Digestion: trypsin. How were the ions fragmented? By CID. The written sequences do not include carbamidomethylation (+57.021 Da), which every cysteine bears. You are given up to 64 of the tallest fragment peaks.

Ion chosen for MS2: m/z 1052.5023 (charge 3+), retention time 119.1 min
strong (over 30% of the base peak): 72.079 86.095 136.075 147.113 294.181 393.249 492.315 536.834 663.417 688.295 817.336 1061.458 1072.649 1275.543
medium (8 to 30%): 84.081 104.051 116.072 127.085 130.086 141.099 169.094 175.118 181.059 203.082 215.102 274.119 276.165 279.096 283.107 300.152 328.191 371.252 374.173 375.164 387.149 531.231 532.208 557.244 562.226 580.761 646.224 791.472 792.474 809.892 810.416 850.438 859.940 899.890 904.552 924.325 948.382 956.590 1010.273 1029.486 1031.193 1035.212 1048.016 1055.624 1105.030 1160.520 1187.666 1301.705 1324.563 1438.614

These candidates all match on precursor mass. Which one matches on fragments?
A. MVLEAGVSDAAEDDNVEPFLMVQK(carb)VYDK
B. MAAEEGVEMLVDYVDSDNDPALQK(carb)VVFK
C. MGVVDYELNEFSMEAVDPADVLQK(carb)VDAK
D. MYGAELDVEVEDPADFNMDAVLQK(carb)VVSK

B, i.e. MAAEEGVEMLVDYVDSDNDPALQK(carb)VVFK. How many b and y ions does each candidate match? 1 for A, 23 for B, 1 for C and 1 for D.

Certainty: very likely, 90%
Assignments: y2 (294.18) | y3 (393.25) | y1 (147.11) | y9++ (536.83) | y9 (1072.65) | immonium Y (136.08) | b8 (817.34) | immonium V (72.08) | y4 (492.32) | y5 (663.42) | immonium L/I (86.10) | b10 (1061.46) | b7 (688.30) | b12 (1275.54) | b11 (1160.52) | b3 (274.12) | y7 (904.55) | b2 (203.08) | y6 (791.47) | immonium K-NH3 (84.08) | b9 (948.38) | b5 (532.21) | int VD (215.10) | int DY (279.10) | y1-NH3 (130.09) | y9-NH3 (1055.62) | y18++ (1048.02) | immonium M (104.05) | int AEEG (387.15) | b13 (1438.61) | y11 (1301.71) | int EML (374.17) | y15-H2O++ (850.44) | y10 (1187.67) | y14++ (809.89)